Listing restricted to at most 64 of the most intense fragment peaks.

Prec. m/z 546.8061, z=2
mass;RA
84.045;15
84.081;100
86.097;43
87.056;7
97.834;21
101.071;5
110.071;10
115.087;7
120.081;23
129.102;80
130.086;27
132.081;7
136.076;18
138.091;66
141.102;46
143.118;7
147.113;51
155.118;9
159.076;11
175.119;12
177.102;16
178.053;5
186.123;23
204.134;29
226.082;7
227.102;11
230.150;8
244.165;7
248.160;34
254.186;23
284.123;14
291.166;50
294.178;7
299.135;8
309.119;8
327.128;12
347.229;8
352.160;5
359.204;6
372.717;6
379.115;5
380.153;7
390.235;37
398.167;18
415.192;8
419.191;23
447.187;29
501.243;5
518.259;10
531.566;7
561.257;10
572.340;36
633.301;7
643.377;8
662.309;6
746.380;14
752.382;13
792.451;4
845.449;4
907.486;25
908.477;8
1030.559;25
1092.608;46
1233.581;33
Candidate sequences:
1. K(+57.02)DNAFLVTK - about even
2. (+57.02)-KDNAFLVTK - about even
Species: Flavobacterium johnsoniae; Precursor neutral mass: 1091.598 Da
Interpreted peaks, taking the likeliest candidate:
- immonium K-NH3, 84.081
- immonium L/I, 86.097
- immonium N, 87.056
- immonium F, 120.081
- y1-H2O, 129.102
- y1-NH3, 130.086
- y1, 147.113
- y2-H2O, 230.150
- y2, 248.160
- b2-NH3, 284.123
- y3, 347.229
- b3-NH3, 398.167
- b3, 415.192
- b5, 633.301
- b6, 746.380
- y7, 792.451
- b7, 845.449
- y8, 907.486
- parent, 1092.608

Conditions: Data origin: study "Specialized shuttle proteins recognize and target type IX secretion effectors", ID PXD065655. The specimen is from Flavobacterium johnsoniae. The digestion used trypsin. Acquisition instrument: Q Exactive Plus. Multiply charged fragments may be listed at their singly charged m/z, since the data were charge-deconvoluted.